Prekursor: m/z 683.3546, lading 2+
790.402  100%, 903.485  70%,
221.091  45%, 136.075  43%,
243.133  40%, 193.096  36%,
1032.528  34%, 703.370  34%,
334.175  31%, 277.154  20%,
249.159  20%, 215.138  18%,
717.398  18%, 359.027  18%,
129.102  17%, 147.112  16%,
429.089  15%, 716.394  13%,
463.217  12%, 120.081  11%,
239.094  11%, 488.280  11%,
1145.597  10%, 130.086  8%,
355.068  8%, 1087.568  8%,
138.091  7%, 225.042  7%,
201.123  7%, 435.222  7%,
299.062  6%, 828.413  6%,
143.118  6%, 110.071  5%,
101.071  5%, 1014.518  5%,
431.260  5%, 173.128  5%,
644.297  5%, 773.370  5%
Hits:
#1 GYLEISSQGGNIK | 0.99
PTMs: none
Formula: C59H96N16O21
Calculated mass: 1364.6936 Da
Mass error: +0.8 ppm
Explained intensity: 79%
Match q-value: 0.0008
Species: Flavobacterium johnsoniae
Observed mass: 1364.695 Da
Residues the ladder does not order: G1-Y2, S7-Q8, G10-I12
Assignments:
790.402  100% [y8+], 903.485  70% [y9+],
221.091  45% [b2+], 136.075  43% [imm. Y],
243.133  40% [internal LE], 193.096  36% [a2+],
1032.528  34% [y10+], 703.370  34% [y7+],
334.175  31% [b3+], 277.154  20% [internal YL],
249.159  20% [internal YL-CO], 215.138  18% [internal LE-CO],
717.398  18% [unassigned], 359.027  18% [unassigned],
129.102  17% [y1-H2O+], 147.112  16% [y1+],
429.089  15% [unassigned], 716.394  13% [unassigned],
463.217  12% [b4+], 120.081  11% [unassigned],
239.094  11% [unassigned], 488.280  11% [y5+],
1145.597  10% [unassigned], 130.086  8% [y1-NH3+],
355.068  8% [unassigned], 1087.568  8% [unassigned],
138.091  7% [unassigned], 225.042  7% [unassigned],
201.123  7% [internal IS], 435.222  7% [a4+],
299.062  6% [unassigned], 828.413  6% [unassigned],
143.118  6% [unassigned], 110.071  5% [unassigned],
101.071  5% [imm. Q], 1014.518  5% [y10-H2O+],
431.260  5% [y4+], 173.128  5% [internal IS-CO],
644.297  5% [unassigned], 773.370  5% [y8-NH3+]

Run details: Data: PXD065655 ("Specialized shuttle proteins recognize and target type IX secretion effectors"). The biological source of the sample is Flavobacterium johnsoniae. Experimental condition: strain: CJ1827 (streptomycin-resistant derivative of ATCC 17061); material: cell lysate; medium: Casitone Yeast Extract (CYE); extract: anti-GFP co-immunoprecipitation after DSSO cross-linking. Protein cleavage by trypsin. These spectra were measured on Q Exactive Plus. Fragment m/z values are singly charged equivalents where a charge could be assigned, and as recorded otherwise.